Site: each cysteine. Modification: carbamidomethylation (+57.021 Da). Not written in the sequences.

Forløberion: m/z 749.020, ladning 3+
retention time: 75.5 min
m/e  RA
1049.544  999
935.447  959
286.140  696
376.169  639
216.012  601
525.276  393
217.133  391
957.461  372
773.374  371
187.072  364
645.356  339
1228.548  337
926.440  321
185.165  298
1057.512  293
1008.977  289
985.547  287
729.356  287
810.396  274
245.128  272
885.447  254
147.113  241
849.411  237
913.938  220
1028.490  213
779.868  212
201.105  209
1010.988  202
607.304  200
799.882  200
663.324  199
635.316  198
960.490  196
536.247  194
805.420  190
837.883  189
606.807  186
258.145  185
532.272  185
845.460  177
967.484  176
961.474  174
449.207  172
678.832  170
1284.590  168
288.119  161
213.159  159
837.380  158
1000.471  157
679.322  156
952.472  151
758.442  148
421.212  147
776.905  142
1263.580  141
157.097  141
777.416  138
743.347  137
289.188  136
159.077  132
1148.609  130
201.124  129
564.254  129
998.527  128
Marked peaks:
mz,ion
147.113,y1 +K
289.188,y3 +AA
532.272,y5 +QD
645.356,y6 +L
758.442,y7 +L
845.460,y8 +S
960.490,y9 +D
779.868,y15++
837.380,y16++ +N(+0.98)
935.447,y18++ +PV
1008.977,y19++ +F
1057.512,y20++ +P
376.169,b3 +MPF
201.124,y2-NH3
926.440,y18-H2O++
1000.471,y19-NH3++
201.105,a2
743.347,precursor-NH3+++
837.883,y16++ M+1
Top hit: MPFPVN(+0.98)HGTSSEDSLLQDAAK
ID confidence: almost certain
Chemical formula: C96H149N25O35S
Calculated mass: 2244.0369 Da
Share of listed intensity explained: 31%
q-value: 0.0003
Protein: Ubiquitin carboxyl-terminal hydrolase isozyme L1 (UCHL1, P23356)
Residues: 208-228
Taxon: Bos taurus
Precursor neutral mass: 2244.038 Da

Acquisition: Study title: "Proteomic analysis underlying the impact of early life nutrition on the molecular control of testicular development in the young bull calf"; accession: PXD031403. Sampled organism(s): Bos taurus. The sample: material: testes parenchyma. Enzymatic digestion was performed using trypsin. The fragmentation method was HCD, and the measurements were made on Q Exactive.